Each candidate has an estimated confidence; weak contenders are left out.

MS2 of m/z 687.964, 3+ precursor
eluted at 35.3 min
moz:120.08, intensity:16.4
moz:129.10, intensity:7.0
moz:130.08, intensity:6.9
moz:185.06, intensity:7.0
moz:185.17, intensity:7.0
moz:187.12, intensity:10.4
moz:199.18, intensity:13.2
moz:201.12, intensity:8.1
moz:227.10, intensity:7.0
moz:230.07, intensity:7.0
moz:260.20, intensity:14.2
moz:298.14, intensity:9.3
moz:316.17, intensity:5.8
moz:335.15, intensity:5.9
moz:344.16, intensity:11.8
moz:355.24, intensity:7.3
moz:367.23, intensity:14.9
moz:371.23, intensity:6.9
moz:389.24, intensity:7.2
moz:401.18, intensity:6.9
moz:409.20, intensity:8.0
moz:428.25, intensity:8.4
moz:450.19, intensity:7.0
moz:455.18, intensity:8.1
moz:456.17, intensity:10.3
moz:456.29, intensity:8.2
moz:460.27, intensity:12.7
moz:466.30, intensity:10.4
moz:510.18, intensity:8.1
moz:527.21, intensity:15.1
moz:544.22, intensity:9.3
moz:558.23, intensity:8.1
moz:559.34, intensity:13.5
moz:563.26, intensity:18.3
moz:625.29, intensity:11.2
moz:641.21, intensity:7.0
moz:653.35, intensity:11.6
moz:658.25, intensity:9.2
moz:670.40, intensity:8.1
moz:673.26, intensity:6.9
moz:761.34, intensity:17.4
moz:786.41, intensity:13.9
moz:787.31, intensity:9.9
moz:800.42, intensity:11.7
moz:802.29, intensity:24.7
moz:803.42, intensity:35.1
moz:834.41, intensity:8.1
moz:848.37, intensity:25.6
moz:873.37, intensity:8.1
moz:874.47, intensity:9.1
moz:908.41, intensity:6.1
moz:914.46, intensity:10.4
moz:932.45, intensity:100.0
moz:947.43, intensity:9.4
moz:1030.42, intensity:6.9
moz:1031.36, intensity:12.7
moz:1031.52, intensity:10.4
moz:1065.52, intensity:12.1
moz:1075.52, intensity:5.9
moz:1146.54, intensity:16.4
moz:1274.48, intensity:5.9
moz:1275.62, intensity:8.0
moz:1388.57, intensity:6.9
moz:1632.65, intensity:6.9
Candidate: DNPEAMEEDVEDEVAEIK
Conf.: 99%
Alternative assignments: -
Modified residues: none
Molecular formula: C84H132N20O38S
Theoretical neutral mass: 2060.8732 Da
Protein match: Cell division cycle protein 48-like protein (E5676_scaffold202G00210, A0A5A7VA04)
Residues: 719-736
Precursor neutral mass: 2060.870 Da
Order not fixed by the main ion series: D1-N2, P3-E4, D12-E13, I17-K18
Marked peaks: y8+ (932.45), y7+ (803.42), y10+ (1146.54), b5+ (527.21), y2+ (260.20), y5+ (559.34), y4+ (460.27), b9+ (1031.36), y8-H2O+ (914.46), y9+ (1031.52), b4+ (456.17), b7+ (787.31), b6+ (658.25), b5-NH3+ (510.18), y11+ (1275.62), y3+ (389.24), int PE (227.10), b2+ (230.07), b6-NH3+ (641.21), y3-H2O+ (371.23), y16-NH3++ (908.41)

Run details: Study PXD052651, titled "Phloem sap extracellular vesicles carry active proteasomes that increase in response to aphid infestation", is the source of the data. The sample originates from Cucumis melo var. momordica. Phloem sap EVs purified, processed by automated SP3 on carboxylate magnetic beads, trypsin digested; nanoLC C18 60 min gradient on TripleTOF 6600plus, data-dependent acquisition. Experimental condition: material: phloem sap extracellular vesicles. The enzyme used for digestion was trypsin. Which instrument? TripleTOF 5600.